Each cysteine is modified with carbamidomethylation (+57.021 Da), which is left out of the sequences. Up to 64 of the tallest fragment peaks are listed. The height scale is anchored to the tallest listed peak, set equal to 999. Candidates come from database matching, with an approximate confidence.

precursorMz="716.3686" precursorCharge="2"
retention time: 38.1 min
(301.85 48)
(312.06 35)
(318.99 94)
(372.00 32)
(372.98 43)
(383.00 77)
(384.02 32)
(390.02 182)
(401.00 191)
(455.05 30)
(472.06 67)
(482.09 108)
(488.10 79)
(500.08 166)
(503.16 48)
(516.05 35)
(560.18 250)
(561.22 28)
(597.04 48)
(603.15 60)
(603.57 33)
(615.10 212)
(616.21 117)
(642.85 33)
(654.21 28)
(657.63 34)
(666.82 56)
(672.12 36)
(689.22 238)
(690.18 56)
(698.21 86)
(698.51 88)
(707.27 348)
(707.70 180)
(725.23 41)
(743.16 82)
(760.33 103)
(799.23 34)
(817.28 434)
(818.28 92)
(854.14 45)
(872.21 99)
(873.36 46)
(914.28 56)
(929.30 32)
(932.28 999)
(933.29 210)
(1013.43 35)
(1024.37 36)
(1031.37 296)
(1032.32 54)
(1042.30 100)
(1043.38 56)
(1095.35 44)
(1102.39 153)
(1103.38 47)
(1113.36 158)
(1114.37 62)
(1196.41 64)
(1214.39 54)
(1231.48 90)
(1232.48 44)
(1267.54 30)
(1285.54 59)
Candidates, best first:
  VTEAVN(+0.98)GAEGLATAK: very high
Share of listed intensity explained: 86% | Bond coverage: 13 of 14 | Measured neutral mass: 1430.723 Da | Order not shown by the fragments: T13-A14
Identified fragments: y10+ (932.28); y9+ (817.28); p-H2O++ (707.27); y11+ (1031.37); y6+ (560.18); y7+ (689.22); b6+ (615.10); y10+ M+1 (933.29); b4+ (401.00); y4+ (390.02); b5+ (500.08); b12+ (1113.36); y12+ (1102.39); b5-H2O+ (482.09); y8+ (760.33); b11+ (1042.30); b9+ (872.21); y3+ (318.99); y9+ M+1 (818.28); y13+ (1231.48); b8+ (743.16); b4-H2O+ (383.00); a5+ (472.06); b13-H2O+ (1196.41); b12+ M+1 (1114.37); b14+ (1285.54); y7+ M+1 (690.18); y14++ (666.82); b11+ M+1 (1043.38); y10-H2O+ (914.28); y11+ M+1 (1032.32); y5+ (503.16); b6-H2O+ (597.04); y12+ M+1 (1103.38); b9+ M+1 (873.36); b9-H2O+ (854.14); b12-H2O+ (1095.35); y13+ M+1 (1232.48); b8-H2O+ (725.23); b11-H2O+ (1024.37); b7+ (672.12); y11-H2O+ (1013.43); y11++ (516.05); b3-H2O+ (312.06); y9-H2O+ (799.23); b10+ (929.30); b14-H2O+ (1267.54); b7-H2O+ (654.21); y6+ M+1 (561.22)

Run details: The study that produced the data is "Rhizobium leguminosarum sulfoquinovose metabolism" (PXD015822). Taxonomy: Rhizobium cf. leguminosarum. Enzyme used for proteolysis: trypsin. Mass spectrometer: LTQ Orbitrap Elite. Fragmentation method: CID. Fragment tolerance: 0.5 m/z.